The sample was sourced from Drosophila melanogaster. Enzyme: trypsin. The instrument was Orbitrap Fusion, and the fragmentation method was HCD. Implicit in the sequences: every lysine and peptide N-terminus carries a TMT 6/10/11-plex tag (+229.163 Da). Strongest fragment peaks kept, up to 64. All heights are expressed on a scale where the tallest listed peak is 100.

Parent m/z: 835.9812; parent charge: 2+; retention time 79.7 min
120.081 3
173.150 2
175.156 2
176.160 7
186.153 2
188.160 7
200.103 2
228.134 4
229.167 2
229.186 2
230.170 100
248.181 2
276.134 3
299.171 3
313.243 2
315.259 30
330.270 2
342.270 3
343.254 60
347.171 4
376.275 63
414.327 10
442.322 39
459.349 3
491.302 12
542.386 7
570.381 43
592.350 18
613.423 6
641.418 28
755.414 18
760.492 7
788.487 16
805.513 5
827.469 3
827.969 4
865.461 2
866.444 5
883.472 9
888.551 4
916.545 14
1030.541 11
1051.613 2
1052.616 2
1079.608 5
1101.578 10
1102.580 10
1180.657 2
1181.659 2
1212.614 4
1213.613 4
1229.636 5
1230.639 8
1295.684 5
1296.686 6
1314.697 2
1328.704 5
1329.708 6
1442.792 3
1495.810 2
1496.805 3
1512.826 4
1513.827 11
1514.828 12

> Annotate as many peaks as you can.
376.28  y1 +K
491.30  y2 +D
592.35  y3 +T
755.41  y4 +Y
883.47  y5 +Q
1030.54  y6 +F
1101.58  y7 +A
1229.64  y8 +Q
1328.70  y9 +V
343.25  b1 +L
442.32  b2 +V
570.38  b3 +Q
641.42  b4 +A
788.49  b5 +F
916.55  b6 +Q
1079.61  b7 +Y
1180.66  b8 +T
1295.68  b9 +D
865.46  y5-H2O
866.44  y5-NH3
1212.61  y8-NH3
315.26  a1
414.33  a2
542.39  a3
613.42  a4
760.49  a5
888.55  a6
1051.61  a7
827.47  precursor-NH3 2+
200.10  int(QA)
228.13  int(VQ)
276.13  int(FQ)
299.17  int(VQA)
347.17  int(QAF)
120.08  imm F
230.17  cleaved tag
827.97  precursor-NH3 2+ iso1
1052.62  a7 iso1
1102.58  y7 iso1
1181.66  b8 iso1
1213.61  y8-NH3 iso1
1230.64  y8 iso1
1296.69  b9 iso1
1329.71  y9 iso1

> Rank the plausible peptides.
LVQAFQYTDK
How sure: 0.99
Other possibilities: nothing close

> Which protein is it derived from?
Peroxiredoxin 2 (Prx2, Q9V3P0), residues 154 to 163; it is shared, with other genes numbering 1.